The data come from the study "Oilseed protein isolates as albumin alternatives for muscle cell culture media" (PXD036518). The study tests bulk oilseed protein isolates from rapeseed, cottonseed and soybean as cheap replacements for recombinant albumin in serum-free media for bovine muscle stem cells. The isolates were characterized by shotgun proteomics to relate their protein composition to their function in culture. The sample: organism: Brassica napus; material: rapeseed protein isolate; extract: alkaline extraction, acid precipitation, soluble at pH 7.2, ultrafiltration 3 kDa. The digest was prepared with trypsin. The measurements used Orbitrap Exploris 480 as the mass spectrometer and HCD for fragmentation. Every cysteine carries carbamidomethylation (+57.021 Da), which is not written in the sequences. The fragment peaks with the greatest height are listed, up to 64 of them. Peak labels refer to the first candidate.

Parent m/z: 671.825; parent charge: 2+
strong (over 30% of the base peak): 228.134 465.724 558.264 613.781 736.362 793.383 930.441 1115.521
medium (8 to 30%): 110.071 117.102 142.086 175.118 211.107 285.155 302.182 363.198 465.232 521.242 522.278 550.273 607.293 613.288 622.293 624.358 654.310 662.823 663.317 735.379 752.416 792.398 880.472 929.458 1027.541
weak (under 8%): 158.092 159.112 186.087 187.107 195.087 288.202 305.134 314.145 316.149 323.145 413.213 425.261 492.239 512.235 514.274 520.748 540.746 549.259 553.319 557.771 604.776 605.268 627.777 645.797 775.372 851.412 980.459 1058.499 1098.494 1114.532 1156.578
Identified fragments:
y1: 175.12
y3: 363.20
y4: 492.24
y6: 736.36
y7: 793.38
y8: 930.44
y8++: 465.72
y9: 1058.50
y10: 1115.52
y10++: 558.26
y11++: 622.29
b2: 228.13
b3: 285.16
b4: 413.21
b5: 550.27
b6: 607.29
b8: 851.41
b9: 980.46
y1-NH3: 158.09
y7-H2O: 775.37
y9-H2O++: 520.75
y9-NH3++: 521.24
y10-NH3: 1098.49
y10-H2O++: 549.26
y11-H2O++: 613.29
y11-NH3++: 613.78
b2-NH3: 211.11
a5: 522.28
prec-H2O++: 662.82
prec-NH3++: 663.32
internal-QG: 186.09
internal-HG: 195.09
internal-QGQ: 314.15
internal-GQH: 323.15
Imm-H: 110.07
Plausible peptides:
  VQGQHGPFQ[Deamidated]STR, firm
PTMs: deamidation on Q9
Elemental formula: C57H87N19O19
Monoisotopic mass: 1341.6426 Da
Bonds covered: 9 of 11
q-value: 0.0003
Order not shown by the fragments: P7-F8, S10-T11